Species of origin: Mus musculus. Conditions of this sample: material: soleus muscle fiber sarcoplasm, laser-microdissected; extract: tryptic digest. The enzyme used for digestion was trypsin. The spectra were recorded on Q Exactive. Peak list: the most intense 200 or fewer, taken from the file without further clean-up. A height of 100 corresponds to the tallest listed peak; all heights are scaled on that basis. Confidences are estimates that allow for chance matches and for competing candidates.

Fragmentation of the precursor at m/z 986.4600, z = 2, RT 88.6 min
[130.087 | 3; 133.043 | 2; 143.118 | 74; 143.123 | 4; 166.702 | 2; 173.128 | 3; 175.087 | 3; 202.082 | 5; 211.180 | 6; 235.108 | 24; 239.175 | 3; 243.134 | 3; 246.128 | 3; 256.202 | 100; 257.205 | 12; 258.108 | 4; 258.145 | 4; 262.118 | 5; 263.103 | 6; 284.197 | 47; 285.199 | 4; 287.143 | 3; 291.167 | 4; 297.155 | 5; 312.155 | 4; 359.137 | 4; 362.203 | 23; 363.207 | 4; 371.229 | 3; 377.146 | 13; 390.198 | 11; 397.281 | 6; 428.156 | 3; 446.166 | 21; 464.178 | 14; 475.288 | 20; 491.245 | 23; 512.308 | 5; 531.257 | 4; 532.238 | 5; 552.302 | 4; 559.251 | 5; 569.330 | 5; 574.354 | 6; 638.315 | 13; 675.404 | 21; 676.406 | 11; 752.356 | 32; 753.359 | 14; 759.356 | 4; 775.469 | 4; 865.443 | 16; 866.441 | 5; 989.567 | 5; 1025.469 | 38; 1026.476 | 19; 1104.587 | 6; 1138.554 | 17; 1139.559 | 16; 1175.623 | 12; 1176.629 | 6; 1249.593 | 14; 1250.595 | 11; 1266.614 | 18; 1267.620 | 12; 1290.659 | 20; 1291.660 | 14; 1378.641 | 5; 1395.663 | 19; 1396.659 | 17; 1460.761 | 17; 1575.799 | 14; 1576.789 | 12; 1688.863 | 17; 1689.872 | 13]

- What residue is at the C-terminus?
  Lysine [K].

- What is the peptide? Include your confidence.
  DFNSLEQLC[Carbamidomethyl]INFTNEK 99%

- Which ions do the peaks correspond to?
  1025.469 = y8; 752.356 = y6; 235.108 = a2; 491.245 = y4; 446.166 = b4-H2O; 1026.476 = y8+i; 1395.663 = y11; 1266.614 = y10; 1396.659 = y11+i; 1138.554 = y9; 1139.559 = y9+i; 865.443 = y7; 464.178 = b4; 1249.593 = y10-NH3; 753.359 = y6+i; 638.315 = y5; 377.146 = b3; 1267.620 = y10+i; 1250.595 = y10-NH3+i; 390.198 = y3; 263.103 = b2; 866.441 = y7+i; 559.251 = b5-H2O; 1378.641 = y11-NH3; 258.145 = y2-H2O; 359.137 = b3-H2O; 130.087 = y1-NH3; 133.043 = immonium C(cam)